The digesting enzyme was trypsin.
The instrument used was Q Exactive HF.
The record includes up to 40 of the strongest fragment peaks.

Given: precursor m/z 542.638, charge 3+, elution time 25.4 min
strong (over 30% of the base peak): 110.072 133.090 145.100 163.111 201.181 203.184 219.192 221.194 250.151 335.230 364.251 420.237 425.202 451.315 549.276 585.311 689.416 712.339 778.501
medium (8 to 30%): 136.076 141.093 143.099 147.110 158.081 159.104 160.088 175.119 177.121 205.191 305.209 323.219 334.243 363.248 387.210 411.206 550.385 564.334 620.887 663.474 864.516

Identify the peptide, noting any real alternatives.
1. (+304.21)-EDYHVQVK(+304.21) 95%

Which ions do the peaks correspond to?
451.315: y1, 550.385: y2, 549.276: b2, 712.339: b3, 425.202: b4++, 110.072: Imm-H, 136.076: Imm-Y, 305.209: tag ion

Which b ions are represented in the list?
b2, b3 and b4.

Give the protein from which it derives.
Alpha glucosidase (C7M84_014136, A0A423SUA5), residues 75 to 82.